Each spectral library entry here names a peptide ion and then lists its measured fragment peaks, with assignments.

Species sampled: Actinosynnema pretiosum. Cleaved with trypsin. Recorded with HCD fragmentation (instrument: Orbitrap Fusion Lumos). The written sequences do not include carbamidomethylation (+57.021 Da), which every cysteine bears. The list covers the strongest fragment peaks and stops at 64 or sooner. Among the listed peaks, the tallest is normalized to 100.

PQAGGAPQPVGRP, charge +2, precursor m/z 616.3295
101.070 5 imm Q
108.372 5
110.071 6
110.539 4
111.370 6
112.086 5 imm R-NH3
115.086 34
116.070 8 y1
126.127 51
127.131 88
132.070 5
134.246 6
144.673 5
158.093 10
169.133 6 internal-PV-CO
172.152 9
173.090 7
175.118 46
186.085 7 internal-AGG
187.071 10
197.129 7 internal-PV
198.123 29 a2
200.101 8 internal-QA
226.118 100 b2
226.162 39
269.126 8
297.120 16
297.154 8 b3
300.157 15
317.193 23
368.229 9
372.267 23
393.224 35
406.697 7
410.251 10 y4-H2O
454.240 15 a6
465.209 8 b6-NH3
482.233 9 b6
501.316 15
508.285 15 y5-NH3
525.313 44 y5
528.286 11
581.309 10
598.332 33
599.325 11
618.345 8
635.359 11 internal-PQPVGR
653.373 14 y6
750.422 66 y7
878.480 10 y9
909.500 21
935.505 64 y10
1006.539 100 y11
1117.580 12 y12-NH3
1134.586 15 y12
Reliability: 99%